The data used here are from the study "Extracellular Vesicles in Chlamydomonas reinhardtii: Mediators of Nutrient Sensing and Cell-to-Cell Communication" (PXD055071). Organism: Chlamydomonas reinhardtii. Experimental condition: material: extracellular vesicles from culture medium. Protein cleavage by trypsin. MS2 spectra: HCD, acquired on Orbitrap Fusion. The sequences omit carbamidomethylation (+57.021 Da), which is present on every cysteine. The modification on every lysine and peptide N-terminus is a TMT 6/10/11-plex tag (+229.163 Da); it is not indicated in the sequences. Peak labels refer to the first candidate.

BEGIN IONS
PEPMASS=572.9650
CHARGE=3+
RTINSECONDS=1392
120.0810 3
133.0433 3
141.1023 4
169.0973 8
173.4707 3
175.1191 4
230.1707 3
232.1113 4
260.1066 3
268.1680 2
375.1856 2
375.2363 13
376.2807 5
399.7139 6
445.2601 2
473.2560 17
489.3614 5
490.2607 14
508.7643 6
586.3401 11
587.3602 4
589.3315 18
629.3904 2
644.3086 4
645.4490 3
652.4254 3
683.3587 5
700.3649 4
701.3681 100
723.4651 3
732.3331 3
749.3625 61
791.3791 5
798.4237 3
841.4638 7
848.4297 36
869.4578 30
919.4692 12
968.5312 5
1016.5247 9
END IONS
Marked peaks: 175.1191 [y1+] | 375.2363 [y3+] | 490.2607 [y4+] | 589.3315 [y5+] | 749.3625 [y6+] | 375.1856 [y6++] | 848.4297 [y7+] | 919.4692 [y8+] | 1016.5247 [y9+] | 508.7643 [y9++] | 473.2560 [b3+] | 586.3401 [b4+] | 701.3681 [b5+] | 798.4237 [b6+] | 869.4578 [b7+] | 968.5312 [b8+] | 732.3331 [y6-NH3+] | 683.3587 [b5-H2O+] | 445.2601 [a3+] | 841.4638 [a7+] | 141.1023 [internal PA-CO] | 169.0973 [internal PA] | 232.1113 [internal VC-CO] | 260.1066 [internal VC] | 268.1680 [internal PAV] | 133.0433 [immonium C(cam)] | 230.1707 [tag ion]
Potential peptides:
- GGELDPAVCVDSLR: 99%
Modifications: only the fixed ones | Chemical formula: C69[13C]4H122N19[15N]O25S | Mass error: +1.0 ppm | Organism: Chlamydomonas reinhardtii | Precursor neutral mass: 1715.873 Da | Order taken from the database: G1-E3, S12-L13